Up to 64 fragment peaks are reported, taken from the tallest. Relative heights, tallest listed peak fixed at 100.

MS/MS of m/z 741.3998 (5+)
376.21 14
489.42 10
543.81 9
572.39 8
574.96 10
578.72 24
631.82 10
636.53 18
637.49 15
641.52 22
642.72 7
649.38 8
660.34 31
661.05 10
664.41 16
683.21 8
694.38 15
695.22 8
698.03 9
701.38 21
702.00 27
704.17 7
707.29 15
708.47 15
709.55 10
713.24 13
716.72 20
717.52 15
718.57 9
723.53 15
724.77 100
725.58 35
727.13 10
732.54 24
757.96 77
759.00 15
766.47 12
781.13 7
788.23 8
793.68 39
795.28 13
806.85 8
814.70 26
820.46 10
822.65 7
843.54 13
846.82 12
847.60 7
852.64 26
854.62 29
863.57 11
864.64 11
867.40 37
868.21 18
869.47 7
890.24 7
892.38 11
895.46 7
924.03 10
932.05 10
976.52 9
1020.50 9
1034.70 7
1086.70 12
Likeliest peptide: (+229.16)-YASIC(+125.05)QQNGIVPIVEPEILPDGDHDLK(+229.16)R
Conf.: highly likely
Alternatives: none
Theoretical neutral mass: 3701.9493 Da
Precursor mass error: +3.6 ppm
Cleavages seen: 9 of 27
Fragment matches:
376.21 14 ?
489.42 10 ?
543.81 9 ?
572.39 8 ?
574.96 10 ?
578.72 24 ?
631.82 10 ?
636.53 18 ?
637.49 15 ?
641.52 22 y9^2+
642.72 7 ?
649.38 8 ?
660.34 31 b9^2+
661.05 10 ?
664.41 16 b4
683.21 8 ?
694.38 15 ?
695.22 8 ?
698.03 9 y10^2+
701.38 21 ?
702.00 27 ?
704.17 7 ?
707.29 15 ?
708.47 15 ?
709.55 10 ?
713.24 13 ?
716.72 20 ?
717.52 15 ?
718.57 9 ?
723.53 15 ?
724.77 100 y17^3+
725.58 35 ?
727.13 10 ?
732.54 24 ?
757.96 77 y18^3+
759.00 15 ?
766.47 12 ?
781.13 7 ?
788.23 8 ?
793.68 39 ?
795.28 13 ?
806.85 8 ?
814.70 26 ?
820.46 10 ?
822.65 7 ?
843.54 13 ?
846.82 12 ?
847.60 7 ?
852.64 26 ?
854.62 29 ?
863.57 11 ?
864.64 11 ?
867.40 37 y13^2+
868.21 18 ?
869.47 7 ?
890.24 7 ?
892.38 11 b5
895.46 7 y22^3+
924.03 10 ?
932.05 10 ?
976.52 9 ?
1020.50 9 b6
1034.70 7 ?
1086.70 12 y17^2+

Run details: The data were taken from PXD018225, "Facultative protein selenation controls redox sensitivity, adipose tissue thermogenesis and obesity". organism=Mus musculus. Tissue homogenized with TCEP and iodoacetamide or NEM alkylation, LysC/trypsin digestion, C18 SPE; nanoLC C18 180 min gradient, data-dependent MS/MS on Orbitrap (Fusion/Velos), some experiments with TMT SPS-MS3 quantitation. Proteins were digested with trypsin. Recorded with CID fragmentation (instrument: LTQ Orbitrap Velos). The fragment scans are low resolution (about ±0.5 m/z).